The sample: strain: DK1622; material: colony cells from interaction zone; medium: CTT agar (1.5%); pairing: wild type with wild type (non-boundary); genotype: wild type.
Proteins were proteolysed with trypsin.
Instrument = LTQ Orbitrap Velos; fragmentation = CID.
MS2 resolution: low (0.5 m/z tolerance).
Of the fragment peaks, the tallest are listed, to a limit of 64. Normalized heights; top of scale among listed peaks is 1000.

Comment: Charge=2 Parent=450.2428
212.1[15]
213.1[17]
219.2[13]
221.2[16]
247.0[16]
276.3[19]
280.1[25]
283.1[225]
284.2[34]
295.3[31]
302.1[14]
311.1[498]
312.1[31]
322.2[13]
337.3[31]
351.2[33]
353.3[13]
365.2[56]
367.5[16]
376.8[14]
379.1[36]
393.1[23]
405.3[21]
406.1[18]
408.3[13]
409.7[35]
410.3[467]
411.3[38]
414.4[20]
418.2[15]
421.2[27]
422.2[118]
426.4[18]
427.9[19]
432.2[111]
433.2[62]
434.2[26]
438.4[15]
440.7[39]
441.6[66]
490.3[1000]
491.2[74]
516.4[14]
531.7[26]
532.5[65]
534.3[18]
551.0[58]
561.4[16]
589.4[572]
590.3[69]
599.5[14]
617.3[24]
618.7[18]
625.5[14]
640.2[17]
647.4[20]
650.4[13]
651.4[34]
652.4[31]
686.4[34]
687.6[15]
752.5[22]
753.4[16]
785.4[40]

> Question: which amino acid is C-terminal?
Residue: arginine (R).

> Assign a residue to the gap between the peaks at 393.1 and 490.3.
A gap of 97.2 fits proline (P), residue mass 97.1.

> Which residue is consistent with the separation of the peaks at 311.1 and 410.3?
It works out to 99.2, which fits valine (V) (residue mass 99.1).

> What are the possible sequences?
FYVPAFR
P(correct): 98%

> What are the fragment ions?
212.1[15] [unknown]
213.1[17] [unknown]
219.2[13] [unknown]
221.2[16] [unknown]
247.0[16] [unknown]
276.3[19] [unknown]
280.1[25] [unknown]
283.1[225] [a(2)]
284.2[34] [unknown]
295.3[31] [unknown]
302.1[14] [unknown]
311.1[498] [b(2)]
312.1[31] [unknown]
322.2[13] [unknown]
337.3[31] [unknown]
351.2[33] [unknown]
353.3[13] [unknown]
365.2[56] [unknown]
367.5[16] [unknown]
376.8[14] [unknown]
379.1[36] [unknown]
393.1[23] [y(3)]
405.3[21] [unknown]
406.1[18] [unknown]
408.3[13] [unknown]
409.7[35] [unknown]
410.3[467] [b(3)]
411.3[38] [b(3) isotope]
414.4[20] [unknown]
418.2[15] [unknown]
421.2[27] [unknown]
422.2[118] [unknown]
426.4[18] [unknown]
427.9[19] [unknown]
432.2[111] [unknown]
433.2[62] [unknown]
434.2[26] [unknown]
438.4[15] [unknown]
440.7[39] [unknown]
441.6[66] [unknown]
490.3[1000] [y(4)]
491.2[74] [y(4) isotope]
516.4[14] [unknown]
531.7[26] [unknown]
532.5[65] [unknown]
534.3[18] [unknown]
551.0[58] [unknown]
561.4[16] [unknown]
589.4[572] [y(5)]
590.3[69] [y(5) isotope]
599.5[14] [unknown]
617.3[24] [unknown]
618.7[18] [unknown]
625.5[14] [unknown]
640.2[17] [unknown]
647.4[20] [unknown]
650.4[13] [unknown]
651.4[34] [unknown]
652.4[31] [unknown]
686.4[34] [unknown]
687.6[15] [unknown]
752.5[22] [y(6)]
753.4[16] [unknown]
785.4[40] [unknown]

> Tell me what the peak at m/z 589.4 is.
m/z 589.4: y(5), the last 5 residues (VPAFR), charge 1+.